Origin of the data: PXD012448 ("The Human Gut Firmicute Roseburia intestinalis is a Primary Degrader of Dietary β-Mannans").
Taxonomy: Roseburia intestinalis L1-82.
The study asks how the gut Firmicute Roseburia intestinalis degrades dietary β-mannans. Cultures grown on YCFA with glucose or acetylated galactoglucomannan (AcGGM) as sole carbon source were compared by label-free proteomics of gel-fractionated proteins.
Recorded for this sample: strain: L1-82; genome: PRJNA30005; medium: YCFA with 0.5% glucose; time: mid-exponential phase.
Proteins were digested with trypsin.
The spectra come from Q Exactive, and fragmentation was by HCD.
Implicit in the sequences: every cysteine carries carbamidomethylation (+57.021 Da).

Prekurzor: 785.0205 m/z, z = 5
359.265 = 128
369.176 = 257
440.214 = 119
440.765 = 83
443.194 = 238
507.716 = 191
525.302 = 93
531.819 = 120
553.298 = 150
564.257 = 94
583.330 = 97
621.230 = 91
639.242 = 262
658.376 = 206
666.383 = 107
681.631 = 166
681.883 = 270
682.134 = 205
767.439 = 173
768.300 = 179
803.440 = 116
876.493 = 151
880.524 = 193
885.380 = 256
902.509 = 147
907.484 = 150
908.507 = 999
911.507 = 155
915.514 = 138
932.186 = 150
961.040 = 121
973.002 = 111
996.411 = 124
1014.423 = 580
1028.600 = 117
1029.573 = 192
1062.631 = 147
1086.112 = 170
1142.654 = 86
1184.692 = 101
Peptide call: M[+15.9949]TDFGAFVELAPGVDALLHVSQIAKEHIEKPSDVLK
Match confidence: probable, 90%
PTMs: oxidation on M1
Calculated mass: 3920.0394 Da
Mass error: +6.8 ppm
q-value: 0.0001
Protein's organism: Roseburia intestinalis
Fragment annotation: 359.265 is y3+, 369.176 is PGVD internal, 440.214 is PGVDA internal, 553.298 is PGVDAL internal, 583.330 is y10++, 621.230 is b6-H2O+, 639.242 is b6+, 658.376 is y6+, 768.300 is b7-H2O+, 885.380 is b8+, 902.509 is y16-H2O++, 908.507 is y25+++, 911.507 is y16++, 915.514 is y8+, 932.186 is y26+++, 961.040 is y17++, 996.411 is b9-H2O+, 1014.423 is b9+, 1028.600 is y9+, 1029.573 is y18++, 1086.112 is y19++, 1142.654 is y20++